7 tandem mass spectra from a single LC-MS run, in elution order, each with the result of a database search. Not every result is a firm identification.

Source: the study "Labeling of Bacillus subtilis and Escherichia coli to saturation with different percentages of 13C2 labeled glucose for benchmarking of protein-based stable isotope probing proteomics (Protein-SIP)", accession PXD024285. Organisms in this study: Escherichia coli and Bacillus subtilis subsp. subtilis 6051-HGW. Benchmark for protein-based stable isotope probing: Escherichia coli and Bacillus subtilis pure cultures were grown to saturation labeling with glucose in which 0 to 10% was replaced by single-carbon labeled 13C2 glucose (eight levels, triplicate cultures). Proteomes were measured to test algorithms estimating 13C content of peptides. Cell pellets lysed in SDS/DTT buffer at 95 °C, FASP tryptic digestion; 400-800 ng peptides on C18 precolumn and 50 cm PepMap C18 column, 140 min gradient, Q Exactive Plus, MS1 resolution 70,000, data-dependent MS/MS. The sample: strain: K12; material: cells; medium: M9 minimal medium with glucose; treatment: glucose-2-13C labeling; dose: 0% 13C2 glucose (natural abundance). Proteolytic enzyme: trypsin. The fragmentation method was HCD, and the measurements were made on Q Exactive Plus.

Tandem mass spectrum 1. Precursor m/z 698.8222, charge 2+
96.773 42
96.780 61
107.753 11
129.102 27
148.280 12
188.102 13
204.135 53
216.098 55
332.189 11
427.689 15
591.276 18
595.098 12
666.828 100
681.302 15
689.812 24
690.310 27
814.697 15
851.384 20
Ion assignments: 204.135: y2; 332.189: y3; 851.384: y8; 591.276: y11 2+; 216.098: b2; 129.102: y1-H2O; 188.102: a2; 689.812: parent-H2O 2+; 690.310: parent-NH3 2+
First choice: NTSDKDM(+15.99)SGLQGK [very likely]

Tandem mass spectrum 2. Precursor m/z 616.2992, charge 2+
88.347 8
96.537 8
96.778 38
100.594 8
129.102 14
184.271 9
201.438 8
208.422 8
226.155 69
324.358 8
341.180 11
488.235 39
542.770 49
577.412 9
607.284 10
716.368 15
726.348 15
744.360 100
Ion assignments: 488.235: y4; 744.360: b7; 542.770: b10 2+; 726.348: b7-H2O; 716.368: a7; 607.284: parent-H2O 2+; 226.155: int PK; 341.180: int PKD
First choice: SRVENASPKDE [toss-up]

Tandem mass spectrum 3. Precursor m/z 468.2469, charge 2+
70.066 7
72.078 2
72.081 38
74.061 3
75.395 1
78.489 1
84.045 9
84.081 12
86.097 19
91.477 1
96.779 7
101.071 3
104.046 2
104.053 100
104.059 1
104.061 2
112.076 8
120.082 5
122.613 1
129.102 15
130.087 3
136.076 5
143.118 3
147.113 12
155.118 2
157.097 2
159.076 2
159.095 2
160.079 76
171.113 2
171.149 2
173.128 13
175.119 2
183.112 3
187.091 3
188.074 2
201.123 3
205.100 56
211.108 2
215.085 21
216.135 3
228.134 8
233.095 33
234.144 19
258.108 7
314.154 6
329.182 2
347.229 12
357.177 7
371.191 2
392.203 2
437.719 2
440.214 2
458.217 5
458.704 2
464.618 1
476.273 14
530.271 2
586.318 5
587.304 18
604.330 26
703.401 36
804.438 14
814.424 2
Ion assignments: 147.113: y1; 234.144: y2; 347.229: y3; 476.273: y4; 604.330: y5; 703.401: y6; 804.438: y7; 233.095: b2; 129.102: y1-H2O; 130.087: y1-NH3; 216.135: y2-H2O; 586.318: y5-H2O; 587.304: y5-NH3; 215.085: b2-H2O; 314.154: b3-H2O; 205.100: a2; 173.128: int TV-CO; 183.112: int TV-H2O; 201.123: int TV; 228.134: int VQ; 258.108: int QE; 329.182: int TVQ; 357.177: int VQE; 371.191: int QEL; 72.081: immonium V; 74.061: immonium T; 84.045: immonium E-H2O; 84.081: immonium K-NH3; 86.097: immonium L/I; 101.071: immonium Q; 104.053: immonium M
First choice: MTVQELSK [near certain]

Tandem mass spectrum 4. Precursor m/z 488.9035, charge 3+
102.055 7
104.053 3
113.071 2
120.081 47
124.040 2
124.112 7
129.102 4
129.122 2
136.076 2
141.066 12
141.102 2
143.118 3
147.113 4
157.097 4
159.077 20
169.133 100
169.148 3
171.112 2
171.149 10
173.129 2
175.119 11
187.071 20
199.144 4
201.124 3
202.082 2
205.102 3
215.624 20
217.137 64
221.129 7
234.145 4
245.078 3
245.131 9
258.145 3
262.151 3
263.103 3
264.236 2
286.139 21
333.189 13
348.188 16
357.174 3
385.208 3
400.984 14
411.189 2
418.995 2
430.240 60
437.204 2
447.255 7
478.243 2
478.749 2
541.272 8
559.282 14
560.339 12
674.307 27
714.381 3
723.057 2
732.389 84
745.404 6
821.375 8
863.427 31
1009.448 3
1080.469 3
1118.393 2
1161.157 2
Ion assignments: 175.119: y1; 262.151: y2; 333.189: y3; 430.240: y4; 215.624: y4 2+; 559.282: y5; 674.307: y6; 821.375: y7; 411.189: y7 2+; 1009.448: y9; 187.071: b2; 286.139: b3; 385.208: b4; 541.272: y5-H2O; 159.077: a2; 258.145: a3; 102.055: immonium E; 120.081: immonium F
First choice: GEVVASTFDEPASR [near certain]

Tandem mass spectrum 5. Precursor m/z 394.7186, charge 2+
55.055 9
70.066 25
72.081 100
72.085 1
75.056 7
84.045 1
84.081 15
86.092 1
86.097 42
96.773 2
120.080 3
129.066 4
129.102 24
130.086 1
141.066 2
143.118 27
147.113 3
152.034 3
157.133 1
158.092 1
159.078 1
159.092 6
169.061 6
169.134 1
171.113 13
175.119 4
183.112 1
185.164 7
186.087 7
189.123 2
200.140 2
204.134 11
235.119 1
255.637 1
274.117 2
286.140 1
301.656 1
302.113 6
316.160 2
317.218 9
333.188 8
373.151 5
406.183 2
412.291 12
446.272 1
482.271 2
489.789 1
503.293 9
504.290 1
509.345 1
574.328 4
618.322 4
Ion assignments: 147.113: y1; 204.134: y2; 317.218: y3; 503.293: y4; 618.322: y5; 171.113: b2; 286.140: b3; 129.102: y1-H2O; 130.086: y1-NH3; 143.118: a2; 274.117: int DW-CO; 302.113: int DW; 373.151: int ADW; 72.081: immonium V; 84.081: immonium K-NH3; 86.097: immonium L/I; 159.092: immonium W
First choice: VADWLGK [near certain]

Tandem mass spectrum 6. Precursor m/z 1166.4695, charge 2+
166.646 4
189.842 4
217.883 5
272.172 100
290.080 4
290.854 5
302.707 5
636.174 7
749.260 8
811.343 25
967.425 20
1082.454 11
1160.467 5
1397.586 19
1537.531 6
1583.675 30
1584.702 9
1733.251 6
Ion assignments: 272.172: y2; 811.343: y6; 967.425: y8; 1082.454: y9; 1397.586: y12; 1583.675: y13; 636.174: b5; 749.260: b6; 290.080: int C(+57.02)E
First choice: ADC(+57.02)C(+57.02)EIWTDVDGVYTC(+57.02)DPR [very likely]

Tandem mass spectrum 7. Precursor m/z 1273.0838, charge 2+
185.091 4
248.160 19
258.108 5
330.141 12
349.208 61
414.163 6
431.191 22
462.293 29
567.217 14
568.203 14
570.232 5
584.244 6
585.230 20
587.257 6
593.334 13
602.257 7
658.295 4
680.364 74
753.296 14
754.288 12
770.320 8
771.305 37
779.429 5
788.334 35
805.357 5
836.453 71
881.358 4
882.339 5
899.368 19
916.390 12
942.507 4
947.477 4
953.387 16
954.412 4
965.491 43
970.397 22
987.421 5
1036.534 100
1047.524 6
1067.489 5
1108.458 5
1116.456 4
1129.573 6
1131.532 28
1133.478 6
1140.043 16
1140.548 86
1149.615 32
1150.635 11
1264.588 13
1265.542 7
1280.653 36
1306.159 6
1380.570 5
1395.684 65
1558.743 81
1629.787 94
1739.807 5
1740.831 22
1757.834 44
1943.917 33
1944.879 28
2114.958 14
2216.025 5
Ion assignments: 248.160: y2; 349.208: y3; 462.293: y4; 593.334: y5; 680.364: y6; 779.429: y7; 836.453: y8; 965.491: y9; 1036.534: y10; 1149.615: y11; 1280.653: y12; 1395.684: y13; 1558.743: y14; 1629.787: y15; 1757.834: y16; 1943.917: y17; 2114.958: y19; 2216.025: y20; 330.141: b3; 431.191: b4; 602.257: b6; 788.334: b7; 916.390: b8; 987.421: b9; 947.477: y9-H2O; 1739.807: y16-H2O; 1740.831: y16-NH3; 414.163: b4-NH3; 584.244: b6-H2O; 585.230: b6-NH3; 770.320: b7-H2O; 771.305: b7-NH3; 899.368: b8-NH3; 970.397: b9-NH3; 1133.478: b10-NH3; 1264.588: parent-NH3 2+; 258.108: int AEG
First choice: NSQTGNWQAYDMIAEGVSMITTK [near certain]